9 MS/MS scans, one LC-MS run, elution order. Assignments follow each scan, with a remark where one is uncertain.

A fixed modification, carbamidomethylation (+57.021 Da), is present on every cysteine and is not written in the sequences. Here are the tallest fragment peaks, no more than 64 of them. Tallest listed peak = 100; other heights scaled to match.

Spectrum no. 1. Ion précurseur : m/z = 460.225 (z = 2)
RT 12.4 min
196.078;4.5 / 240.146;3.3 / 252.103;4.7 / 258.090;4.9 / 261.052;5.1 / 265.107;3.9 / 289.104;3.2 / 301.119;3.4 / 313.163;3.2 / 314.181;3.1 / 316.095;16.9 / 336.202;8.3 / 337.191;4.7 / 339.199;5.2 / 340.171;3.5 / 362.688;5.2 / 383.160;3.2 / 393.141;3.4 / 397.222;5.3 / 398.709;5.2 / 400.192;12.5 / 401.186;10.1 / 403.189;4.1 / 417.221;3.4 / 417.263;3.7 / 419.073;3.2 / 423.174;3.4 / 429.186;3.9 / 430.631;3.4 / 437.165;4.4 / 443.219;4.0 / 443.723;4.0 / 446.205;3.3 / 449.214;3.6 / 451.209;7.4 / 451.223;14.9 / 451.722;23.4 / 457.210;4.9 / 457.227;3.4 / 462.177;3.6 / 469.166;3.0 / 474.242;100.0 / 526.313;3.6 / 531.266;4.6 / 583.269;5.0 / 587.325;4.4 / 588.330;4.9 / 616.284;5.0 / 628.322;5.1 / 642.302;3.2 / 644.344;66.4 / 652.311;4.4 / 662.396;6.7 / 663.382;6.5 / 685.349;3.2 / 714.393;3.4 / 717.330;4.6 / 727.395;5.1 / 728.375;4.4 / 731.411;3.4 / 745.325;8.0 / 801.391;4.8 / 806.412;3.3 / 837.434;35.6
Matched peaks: y4 at 417.221, y5 at 474.242, y6 at 587.325, y7 at 644.344, b4 at 446.205, b8 at 745.325, y4-NH3 at 400.192, y5-NH3 at 457.210, b2-H2O at 258.090, b3-NH3 at 316.095, a8 at 717.330, p-H2O²⁺ at 451.223
Match: QM(+15.99)GLGQGGR
Match probability: 0.99

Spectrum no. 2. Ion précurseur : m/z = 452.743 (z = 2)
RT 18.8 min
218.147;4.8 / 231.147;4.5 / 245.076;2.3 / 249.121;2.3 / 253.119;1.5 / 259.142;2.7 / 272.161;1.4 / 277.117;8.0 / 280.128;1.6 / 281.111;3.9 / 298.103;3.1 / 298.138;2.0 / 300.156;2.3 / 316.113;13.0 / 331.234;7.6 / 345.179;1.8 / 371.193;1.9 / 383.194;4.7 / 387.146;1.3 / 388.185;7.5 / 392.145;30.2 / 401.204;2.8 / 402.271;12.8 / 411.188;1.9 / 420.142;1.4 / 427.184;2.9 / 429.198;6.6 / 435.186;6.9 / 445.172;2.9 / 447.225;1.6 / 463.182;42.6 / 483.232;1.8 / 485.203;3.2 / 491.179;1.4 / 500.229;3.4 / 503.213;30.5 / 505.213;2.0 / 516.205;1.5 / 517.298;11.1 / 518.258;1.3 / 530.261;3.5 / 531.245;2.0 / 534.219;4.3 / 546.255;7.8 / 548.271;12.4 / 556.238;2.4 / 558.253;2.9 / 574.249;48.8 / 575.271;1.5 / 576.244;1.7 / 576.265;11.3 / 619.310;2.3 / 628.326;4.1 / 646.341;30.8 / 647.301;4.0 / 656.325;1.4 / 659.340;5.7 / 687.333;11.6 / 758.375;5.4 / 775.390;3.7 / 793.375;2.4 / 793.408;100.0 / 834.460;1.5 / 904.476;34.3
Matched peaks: y3 at 331.234, y4 at 402.271, y5 at 517.298, b3 at 388.185, b4 at 503.213, b5 at 574.249, b7 at 758.375, b4-H2O at 485.203, b5-H2O at 556.238, a5 at 546.255, p at 904.476, int(DAAL) at 371.193, int(LTDA) at 401.204
Match: (+42.01)-MLTDAALK
Match probability: 0.95

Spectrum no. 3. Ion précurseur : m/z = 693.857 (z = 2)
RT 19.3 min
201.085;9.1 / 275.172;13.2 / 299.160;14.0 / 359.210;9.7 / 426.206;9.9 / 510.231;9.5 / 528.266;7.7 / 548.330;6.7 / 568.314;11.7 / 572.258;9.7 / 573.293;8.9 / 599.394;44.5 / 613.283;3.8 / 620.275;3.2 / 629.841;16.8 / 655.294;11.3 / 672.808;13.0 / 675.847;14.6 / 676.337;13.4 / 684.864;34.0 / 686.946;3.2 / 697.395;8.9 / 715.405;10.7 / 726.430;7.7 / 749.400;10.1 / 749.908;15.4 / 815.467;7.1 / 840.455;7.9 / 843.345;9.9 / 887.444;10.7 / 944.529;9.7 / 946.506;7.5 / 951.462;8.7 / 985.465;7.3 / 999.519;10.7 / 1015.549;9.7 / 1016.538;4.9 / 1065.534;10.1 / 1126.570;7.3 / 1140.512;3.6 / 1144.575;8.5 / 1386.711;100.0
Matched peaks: y2 at 275.172, y5 at 599.394, y7 at 815.467, y9 at 1015.549, y10 at 1144.575, b5 at 572.258, y6-NH3 at 697.395, y10-H2O at 1126.570, b6-H2O at 655.294, p-H2O²⁺ at 684.864, p at 1386.711
Match: ELEAETDPVKQK
Match probability: 0.90

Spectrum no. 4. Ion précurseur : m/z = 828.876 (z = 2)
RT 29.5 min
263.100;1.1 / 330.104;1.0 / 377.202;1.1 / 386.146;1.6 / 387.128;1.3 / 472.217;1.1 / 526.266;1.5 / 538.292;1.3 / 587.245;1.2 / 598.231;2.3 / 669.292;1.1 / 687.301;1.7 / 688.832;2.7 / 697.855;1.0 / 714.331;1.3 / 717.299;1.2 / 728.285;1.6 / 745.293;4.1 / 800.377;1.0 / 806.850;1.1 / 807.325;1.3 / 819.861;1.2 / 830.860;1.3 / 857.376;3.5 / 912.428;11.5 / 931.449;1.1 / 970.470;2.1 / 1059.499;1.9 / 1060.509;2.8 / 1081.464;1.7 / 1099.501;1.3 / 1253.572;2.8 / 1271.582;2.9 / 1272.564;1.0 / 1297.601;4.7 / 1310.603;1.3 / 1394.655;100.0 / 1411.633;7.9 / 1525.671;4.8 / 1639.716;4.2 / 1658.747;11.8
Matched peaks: y4 at 526.266, y7 at 857.376, y8 at 970.470, y9 at 1099.501, y11 at 1297.601, y12 at 1394.655, b2 at 263.100, b6 at 687.301, b7 at 800.377, y12-H2O²⁺ at 688.832, b6-H2O at 669.292, p-H2O²⁺ at 819.861
Match: FDPPTELSDEDHVR
Match probability: 0.90

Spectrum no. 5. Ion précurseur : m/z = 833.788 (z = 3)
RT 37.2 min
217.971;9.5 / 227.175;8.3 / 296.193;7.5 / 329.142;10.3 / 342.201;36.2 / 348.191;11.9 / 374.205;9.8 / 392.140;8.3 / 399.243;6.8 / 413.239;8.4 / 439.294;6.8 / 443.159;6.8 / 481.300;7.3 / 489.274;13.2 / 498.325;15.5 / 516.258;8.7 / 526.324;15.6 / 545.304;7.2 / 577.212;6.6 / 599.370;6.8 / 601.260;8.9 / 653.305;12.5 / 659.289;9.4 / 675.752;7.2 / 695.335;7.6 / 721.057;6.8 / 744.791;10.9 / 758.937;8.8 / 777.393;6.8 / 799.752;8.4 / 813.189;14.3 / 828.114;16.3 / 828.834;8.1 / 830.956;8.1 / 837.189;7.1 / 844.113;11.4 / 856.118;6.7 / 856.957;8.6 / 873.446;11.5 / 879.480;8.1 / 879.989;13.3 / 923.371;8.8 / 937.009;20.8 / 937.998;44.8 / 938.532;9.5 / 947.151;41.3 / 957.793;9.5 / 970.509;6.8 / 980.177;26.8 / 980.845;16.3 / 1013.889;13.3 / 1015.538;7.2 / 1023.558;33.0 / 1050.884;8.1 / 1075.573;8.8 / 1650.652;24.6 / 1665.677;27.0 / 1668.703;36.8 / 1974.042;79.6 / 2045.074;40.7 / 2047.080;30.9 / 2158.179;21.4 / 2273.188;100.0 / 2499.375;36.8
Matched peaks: y17²⁺ at 879.480, y18²⁺ at 937.009, y19 at 1974.042, y20 at 2045.074, y21 at 2158.179, y22 at 2273.188, b2 at 227.175, b3 at 342.201, b5 at 526.324, y9-H2O²⁺ at 489.274, b19-NH3²⁺ at 970.509, a5 at 498.325, p-NH3³⁺ at 828.114, int(LDLA) at 413.239, y17²⁺ M+1 at 879.989
Match: LLDLATDGQGGPRPLTLTHPDALK
Match probability: 0.90

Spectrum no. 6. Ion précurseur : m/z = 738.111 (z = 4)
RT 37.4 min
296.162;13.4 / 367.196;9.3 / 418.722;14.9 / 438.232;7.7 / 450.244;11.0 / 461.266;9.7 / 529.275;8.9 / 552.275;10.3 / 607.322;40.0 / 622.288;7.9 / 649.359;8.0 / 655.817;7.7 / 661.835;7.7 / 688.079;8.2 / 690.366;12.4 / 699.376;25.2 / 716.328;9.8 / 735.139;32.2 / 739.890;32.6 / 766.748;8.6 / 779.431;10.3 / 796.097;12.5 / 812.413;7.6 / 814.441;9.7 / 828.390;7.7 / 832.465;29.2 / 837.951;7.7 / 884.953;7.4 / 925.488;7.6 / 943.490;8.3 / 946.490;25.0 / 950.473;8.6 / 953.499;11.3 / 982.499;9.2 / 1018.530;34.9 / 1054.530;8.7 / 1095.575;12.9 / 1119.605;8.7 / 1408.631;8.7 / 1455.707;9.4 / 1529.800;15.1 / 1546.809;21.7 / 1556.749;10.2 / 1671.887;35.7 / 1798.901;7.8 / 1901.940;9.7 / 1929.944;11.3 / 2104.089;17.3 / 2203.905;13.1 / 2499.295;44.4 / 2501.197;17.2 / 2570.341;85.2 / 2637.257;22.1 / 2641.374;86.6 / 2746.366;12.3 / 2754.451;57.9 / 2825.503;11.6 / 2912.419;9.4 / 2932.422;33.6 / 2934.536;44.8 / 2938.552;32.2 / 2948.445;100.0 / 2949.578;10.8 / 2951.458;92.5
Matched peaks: y4 at 529.275, y6 at 699.376, y7²⁺ at 418.722, y8 at 950.473, y12²⁺ at 661.835, y24 at 2637.257, b4 at 450.244, b14 at 1556.749, b3-NH3 at 296.162
Match: ALQHGYFTEHGTTLAGLMANHGIEPQR
Match probability: 0.90

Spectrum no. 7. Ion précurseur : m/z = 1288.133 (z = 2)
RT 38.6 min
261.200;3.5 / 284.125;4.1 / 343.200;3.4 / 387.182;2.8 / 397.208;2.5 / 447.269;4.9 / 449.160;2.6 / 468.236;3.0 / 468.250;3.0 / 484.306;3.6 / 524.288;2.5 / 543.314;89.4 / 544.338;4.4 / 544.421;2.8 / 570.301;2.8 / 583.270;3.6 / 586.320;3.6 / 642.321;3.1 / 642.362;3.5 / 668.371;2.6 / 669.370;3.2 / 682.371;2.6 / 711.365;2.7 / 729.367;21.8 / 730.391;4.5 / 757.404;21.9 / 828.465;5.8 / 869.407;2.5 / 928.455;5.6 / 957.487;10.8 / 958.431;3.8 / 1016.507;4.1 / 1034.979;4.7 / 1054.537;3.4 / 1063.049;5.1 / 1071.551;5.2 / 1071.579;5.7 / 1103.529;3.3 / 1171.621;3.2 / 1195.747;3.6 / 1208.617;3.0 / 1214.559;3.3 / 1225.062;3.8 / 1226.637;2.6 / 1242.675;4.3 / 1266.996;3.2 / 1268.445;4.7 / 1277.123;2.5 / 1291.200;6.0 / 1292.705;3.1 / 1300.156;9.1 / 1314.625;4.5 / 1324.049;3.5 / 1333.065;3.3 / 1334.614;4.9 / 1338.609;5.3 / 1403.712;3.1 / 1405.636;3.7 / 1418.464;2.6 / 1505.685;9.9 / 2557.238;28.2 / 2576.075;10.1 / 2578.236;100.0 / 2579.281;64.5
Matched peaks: y5 at 543.314, y7 at 729.367, y9 at 928.455, y15 at 1505.685, b4 at 387.182, b8 at 757.404, b10 at 957.487, b12 at 1171.621, b13 at 1242.675, y7-H2O at 711.365, b5-H2O at 468.250, b7-H2O at 668.371, int(GEP) at 284.125, int(PGEI) at 397.208
Match: LGTDVVTAAELTACASSAQGEPGEIK
Match probability: 0.90

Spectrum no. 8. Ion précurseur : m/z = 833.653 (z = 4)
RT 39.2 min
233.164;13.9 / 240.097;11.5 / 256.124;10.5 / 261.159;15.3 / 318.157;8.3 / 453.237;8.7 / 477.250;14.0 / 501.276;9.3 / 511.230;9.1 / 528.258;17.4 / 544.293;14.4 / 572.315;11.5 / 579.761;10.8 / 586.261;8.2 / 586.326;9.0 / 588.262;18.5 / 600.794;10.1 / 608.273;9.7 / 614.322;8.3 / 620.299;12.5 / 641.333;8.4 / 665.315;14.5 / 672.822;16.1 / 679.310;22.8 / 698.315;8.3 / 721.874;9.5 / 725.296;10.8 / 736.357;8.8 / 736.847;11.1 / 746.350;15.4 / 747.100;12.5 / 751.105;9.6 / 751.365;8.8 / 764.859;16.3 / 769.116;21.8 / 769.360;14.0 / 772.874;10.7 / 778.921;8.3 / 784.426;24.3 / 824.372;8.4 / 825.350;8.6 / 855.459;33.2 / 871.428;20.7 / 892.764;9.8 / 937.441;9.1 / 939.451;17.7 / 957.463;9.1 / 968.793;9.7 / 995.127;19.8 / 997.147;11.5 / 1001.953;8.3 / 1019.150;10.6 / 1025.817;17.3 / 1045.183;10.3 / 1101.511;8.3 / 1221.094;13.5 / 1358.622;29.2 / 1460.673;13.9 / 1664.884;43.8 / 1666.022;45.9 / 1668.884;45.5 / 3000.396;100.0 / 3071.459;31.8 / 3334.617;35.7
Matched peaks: y4 at 528.258, y5 at 641.333, y7 at 871.428, y10²⁺ at 600.794, y12²⁺ at 672.822, y28 at 3000.396, y29 at 3071.459, b2 at 261.159, y4-NH3 at 511.230, y11-H2O²⁺ at 620.299, b14-H2O²⁺ at 736.357, a2 at 233.164
Match: FLAPGTAYAHIAM(+15.99)EQAIADSGLSETELSHER
Match probability: 0.30
Could also be: FLAPGTAYAHIAM(+15.99)EQAIADSGLSETEISHER [0.30]; something else [0.40]
Leucine and isoleucine cannot be told apart here.

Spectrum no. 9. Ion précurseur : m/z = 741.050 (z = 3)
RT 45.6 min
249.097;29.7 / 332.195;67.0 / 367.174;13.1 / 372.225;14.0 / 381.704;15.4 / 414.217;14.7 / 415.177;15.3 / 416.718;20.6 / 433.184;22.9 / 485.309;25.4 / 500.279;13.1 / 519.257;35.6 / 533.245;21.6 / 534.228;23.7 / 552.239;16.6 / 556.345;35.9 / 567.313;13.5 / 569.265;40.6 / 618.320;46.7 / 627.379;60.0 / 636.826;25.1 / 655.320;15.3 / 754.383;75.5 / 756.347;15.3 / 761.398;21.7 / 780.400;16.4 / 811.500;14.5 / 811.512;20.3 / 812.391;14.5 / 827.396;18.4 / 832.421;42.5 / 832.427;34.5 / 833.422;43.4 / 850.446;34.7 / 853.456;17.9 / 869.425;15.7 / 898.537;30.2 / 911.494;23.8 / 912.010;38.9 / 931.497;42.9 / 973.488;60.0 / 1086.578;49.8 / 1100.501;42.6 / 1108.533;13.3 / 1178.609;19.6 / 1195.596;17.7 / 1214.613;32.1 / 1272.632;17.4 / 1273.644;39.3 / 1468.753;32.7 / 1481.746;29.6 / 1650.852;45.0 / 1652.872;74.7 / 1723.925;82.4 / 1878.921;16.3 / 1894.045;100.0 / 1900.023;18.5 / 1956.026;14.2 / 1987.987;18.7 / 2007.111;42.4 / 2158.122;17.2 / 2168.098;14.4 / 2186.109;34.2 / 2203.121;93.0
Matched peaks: y4 at 519.257, y5 at 618.320, y8 at 973.488, y9 at 1086.578, y11 at 1272.632, y11²⁺ at 636.826, y15 at 1652.872, y18 at 1956.026, b3 at 367.174, b5 at 569.265, b8 at 850.446, b2-NH3 at 249.097, b5-NH3 at 552.239, b7-H2O at 761.398, b8-H2O at 832.427, b8-NH3 at 833.422, b8-H2O²⁺ at 416.718, b9-H2O at 931.497, int(IFA) at 332.195, int(PLAVGE) at 567.313
Match: QHTTTPLAVGEIFAHVWDAK
Match probability: 0.90

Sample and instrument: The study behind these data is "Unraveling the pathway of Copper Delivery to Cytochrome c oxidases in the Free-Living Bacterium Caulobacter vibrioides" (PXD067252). Source organism: Caulobacter vibrioides NA1000. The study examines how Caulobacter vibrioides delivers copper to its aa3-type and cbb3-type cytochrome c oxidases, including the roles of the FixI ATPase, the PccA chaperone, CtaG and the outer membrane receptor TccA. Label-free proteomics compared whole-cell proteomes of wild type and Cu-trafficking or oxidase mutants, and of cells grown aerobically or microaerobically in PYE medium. Conditions of this sample: strain: NA1000; material: whole cells. The peptides come from proteins digested with trypsin. MS instrument: timsTOF Pro.